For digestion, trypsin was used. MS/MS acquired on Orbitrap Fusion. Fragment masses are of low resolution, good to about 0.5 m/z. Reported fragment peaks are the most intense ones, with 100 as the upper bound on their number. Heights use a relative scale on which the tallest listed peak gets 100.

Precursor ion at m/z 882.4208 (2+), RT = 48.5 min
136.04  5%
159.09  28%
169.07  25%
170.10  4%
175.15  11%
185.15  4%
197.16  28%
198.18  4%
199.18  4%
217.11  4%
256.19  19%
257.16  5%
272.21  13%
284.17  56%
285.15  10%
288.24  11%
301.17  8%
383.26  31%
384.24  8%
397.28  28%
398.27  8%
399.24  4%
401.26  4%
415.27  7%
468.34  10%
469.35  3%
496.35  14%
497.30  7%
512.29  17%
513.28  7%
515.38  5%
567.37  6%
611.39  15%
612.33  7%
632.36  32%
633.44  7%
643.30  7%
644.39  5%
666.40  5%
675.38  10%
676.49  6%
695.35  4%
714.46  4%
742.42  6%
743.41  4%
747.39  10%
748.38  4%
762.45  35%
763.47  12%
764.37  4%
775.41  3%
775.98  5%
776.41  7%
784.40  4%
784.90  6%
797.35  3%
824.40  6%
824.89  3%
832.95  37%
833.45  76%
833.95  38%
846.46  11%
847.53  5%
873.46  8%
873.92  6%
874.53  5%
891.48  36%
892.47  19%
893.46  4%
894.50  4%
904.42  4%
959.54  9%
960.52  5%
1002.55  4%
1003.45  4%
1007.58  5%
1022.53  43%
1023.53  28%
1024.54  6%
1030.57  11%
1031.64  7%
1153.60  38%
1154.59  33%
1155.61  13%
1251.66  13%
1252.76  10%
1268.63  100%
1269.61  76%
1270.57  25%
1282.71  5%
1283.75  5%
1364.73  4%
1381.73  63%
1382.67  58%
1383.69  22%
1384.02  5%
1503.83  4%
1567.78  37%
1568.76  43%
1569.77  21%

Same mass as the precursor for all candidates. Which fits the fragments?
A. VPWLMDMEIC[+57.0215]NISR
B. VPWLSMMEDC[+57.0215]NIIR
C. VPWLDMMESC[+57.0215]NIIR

Answer: C
Matching b and y ions: 15 for A, 14 for B and 21 for C.

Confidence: confident, 99%
Peak annotations: 1268.63 y10 | 1269.61 y10 isotope | 1381.73 y11 | 1382.67 y11 isotope | 1022.53 y8 | 1568.76 y12 isotope | 1153.60 y9 | 832.95 y13^2 | 1567.78 y12 | 891.48 y7 | 762.45 y6 | 1154.59 y9 isotope | 383.26 b3 | 1023.53 y8 isotope | 159.09 immonium W | 197.16 b2 | 169.07 a2 | 892.47 y7 isotope | 611.39 b5 | 496.35 b4 | 1251.66 y10-NH3 | 763.47 y6 isotope | 288.24 y2 | 175.15 y1 | 1252.76 y10-NH3 isotope | 468.34 a4 | 675.38 y5 | 384.24 b3 isotope | 612.33 b5 isotope | 742.42 b6 | 515.38 y4 | 401.26 y3 | 784.40 y12^2 | 714.46 a6 | 1002.55 b8 | 743.41 b6 isotope | 1364.73 y11-NH3